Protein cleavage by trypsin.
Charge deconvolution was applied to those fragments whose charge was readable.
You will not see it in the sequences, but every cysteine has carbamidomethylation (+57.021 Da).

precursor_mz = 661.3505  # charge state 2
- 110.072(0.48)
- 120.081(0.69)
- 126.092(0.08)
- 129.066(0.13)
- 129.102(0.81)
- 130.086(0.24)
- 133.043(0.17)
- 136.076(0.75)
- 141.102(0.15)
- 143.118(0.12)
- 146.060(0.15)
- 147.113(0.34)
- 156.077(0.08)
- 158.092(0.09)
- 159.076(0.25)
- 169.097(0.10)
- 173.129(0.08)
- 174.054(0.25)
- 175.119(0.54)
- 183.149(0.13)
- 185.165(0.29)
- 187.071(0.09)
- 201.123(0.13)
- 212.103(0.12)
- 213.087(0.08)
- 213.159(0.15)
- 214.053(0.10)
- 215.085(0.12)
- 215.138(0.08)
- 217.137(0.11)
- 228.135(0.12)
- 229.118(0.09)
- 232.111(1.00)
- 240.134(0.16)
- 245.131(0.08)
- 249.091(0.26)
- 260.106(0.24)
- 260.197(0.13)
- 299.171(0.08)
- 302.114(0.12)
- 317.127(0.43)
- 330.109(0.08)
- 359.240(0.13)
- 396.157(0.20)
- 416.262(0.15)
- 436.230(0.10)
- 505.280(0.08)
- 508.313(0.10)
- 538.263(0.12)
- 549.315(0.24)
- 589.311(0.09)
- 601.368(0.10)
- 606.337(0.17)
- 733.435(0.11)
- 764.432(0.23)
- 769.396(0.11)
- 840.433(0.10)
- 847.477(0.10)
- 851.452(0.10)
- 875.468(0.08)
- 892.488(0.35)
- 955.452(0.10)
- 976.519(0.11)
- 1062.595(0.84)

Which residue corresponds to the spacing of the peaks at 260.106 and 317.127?
Here the gap is 57.021, a match for glycine (G) with its residue mass of 57.021.

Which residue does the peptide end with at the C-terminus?
R, that is, arginine.

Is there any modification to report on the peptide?
No, nothing to report.

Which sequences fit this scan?
CVGIQYLEAIR [99%]

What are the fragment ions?
m/z 232.111: a_2
m/z 1062.595: y_9
m/z 136.076: Y immonium
m/z 175.119: y_1
m/z 317.127: b_3
m/z 892.488: y_7
m/z 260.106: b_2
m/z 764.432: y_6
m/z 133.043: a_1
m/z 359.240: y_3
m/z 601.368: y_5
m/z 158.092: y_1-NH3
m/z 875.468: y_7-NH3
m/z 299.171: internal GIQ

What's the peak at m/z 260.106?
The peak at m/z 260.106 is b_2: the first 2 residues (CV), charge 1+.

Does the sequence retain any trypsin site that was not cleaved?
There are none.